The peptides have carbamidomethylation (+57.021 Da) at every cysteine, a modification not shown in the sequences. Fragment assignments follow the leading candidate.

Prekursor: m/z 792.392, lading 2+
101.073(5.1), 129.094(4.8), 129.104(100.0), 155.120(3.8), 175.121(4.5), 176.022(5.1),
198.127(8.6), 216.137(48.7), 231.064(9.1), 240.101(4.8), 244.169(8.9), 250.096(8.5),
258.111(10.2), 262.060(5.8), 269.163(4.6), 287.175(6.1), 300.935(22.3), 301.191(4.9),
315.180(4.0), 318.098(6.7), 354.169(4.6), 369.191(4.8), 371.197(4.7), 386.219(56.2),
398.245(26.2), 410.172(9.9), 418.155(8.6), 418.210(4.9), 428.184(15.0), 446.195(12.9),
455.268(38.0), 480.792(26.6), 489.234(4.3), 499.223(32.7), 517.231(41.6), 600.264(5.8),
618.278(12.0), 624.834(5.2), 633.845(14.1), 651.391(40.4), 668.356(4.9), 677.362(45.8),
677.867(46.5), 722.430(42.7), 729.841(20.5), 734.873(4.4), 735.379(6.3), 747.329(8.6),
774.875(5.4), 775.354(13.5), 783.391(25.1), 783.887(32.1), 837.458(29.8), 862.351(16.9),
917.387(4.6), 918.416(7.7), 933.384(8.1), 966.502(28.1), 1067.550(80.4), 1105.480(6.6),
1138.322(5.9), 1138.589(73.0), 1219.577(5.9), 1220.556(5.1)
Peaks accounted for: y2 (244.169), y3 (301.191), y4 (398.245), y5 (455.268), y7 (651.391), y8 (722.430), y9 (837.458), y10 (966.502), y11 (1067.550), y12 (1138.589), y13^2 (633.845), y14^2 (677.362), y15^2 (734.873), b2 (231.064), b3 (318.098), b4 (446.195), b5 (517.231), b6 (618.278), b7 (747.329), b8 (862.351), b9 (933.384), y1-H2O (129.104), y13-H2O^2 (624.834), y14-H2O^2 (668.356), b4-H2O (428.184), b5-H2O (499.223), b6-H2O (600.264), a5 (489.234), prec-H2O^2 (783.391), internal SK-H2O (198.127), internal SK (216.137), internal SKA-H2O (269.163), internal SKA (287.175), y14^2 isotope (677.867), y15^2 isotope (735.379), prec-H2O^2 isotope (783.887)
Top hit: DDSKATEDAPVGPGPK
Match confidence: 99%
Formula: C66H106N18O27 | Calculated mass: 1582.7475 Da | Matched intensity: 77% | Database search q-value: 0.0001 | Measured neutral mass: 1582.769 Da | Order not shown by the fragments: P10-V11, P15-K16

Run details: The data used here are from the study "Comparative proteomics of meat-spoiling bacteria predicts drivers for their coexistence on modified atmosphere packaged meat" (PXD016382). Recorded for this sample: material: bacterial cells; medium: meat simulation medium; time: exponential growth phase. Digested with trypsin. The fragmentation method was HCD, and the measurements were made on Q Exactive HF-X.